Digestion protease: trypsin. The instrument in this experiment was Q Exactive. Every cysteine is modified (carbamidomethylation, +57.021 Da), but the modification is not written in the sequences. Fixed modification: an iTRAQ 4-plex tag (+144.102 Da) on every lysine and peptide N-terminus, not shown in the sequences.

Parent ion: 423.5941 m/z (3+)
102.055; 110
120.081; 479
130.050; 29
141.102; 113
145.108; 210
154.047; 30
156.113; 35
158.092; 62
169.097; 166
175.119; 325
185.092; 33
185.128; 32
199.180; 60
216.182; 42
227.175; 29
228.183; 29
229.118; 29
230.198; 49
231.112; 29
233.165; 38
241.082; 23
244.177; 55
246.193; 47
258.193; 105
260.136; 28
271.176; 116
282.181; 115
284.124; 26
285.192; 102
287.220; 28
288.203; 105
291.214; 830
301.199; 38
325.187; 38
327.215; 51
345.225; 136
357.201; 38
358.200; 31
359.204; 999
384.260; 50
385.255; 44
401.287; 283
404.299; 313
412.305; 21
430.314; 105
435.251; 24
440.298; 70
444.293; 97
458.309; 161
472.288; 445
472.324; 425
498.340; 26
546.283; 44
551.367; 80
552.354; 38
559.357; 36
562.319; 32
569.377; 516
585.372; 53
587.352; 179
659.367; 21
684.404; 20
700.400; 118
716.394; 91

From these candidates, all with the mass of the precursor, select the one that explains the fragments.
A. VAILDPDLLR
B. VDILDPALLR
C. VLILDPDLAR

VDILDPALLR, choice B. Matches (b and y ions) = 4 for A, 12 for B and 2 for C.

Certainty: high, 99%
What each peak is: 141.102 is internal PA-CO | 145.108 is tag ion | 158.092 is y1-NH3 | 169.097 is internal PA | 175.119 is y1 | 185.128 is internal AL | 199.180 is internal IL-CO | 216.182 is a1 | 227.175 is internal IL | 229.118 is internal DI | 244.177 is b1 | 271.176 is y2-NH3 | 282.181 is internal PAL | 284.124 is internal DPA | 285.192 is y5++ | 288.203 is y2 | 359.204 is b2 | 384.260 is y3-NH3 | 401.287 is y3 | 444.293 is a3 | 472.288 is b3 | 472.324 is y4 | 552.354 is y5-NH3 | 569.377 is y5 | 585.372 is b4 | 684.404 is y6 | 700.400 is b5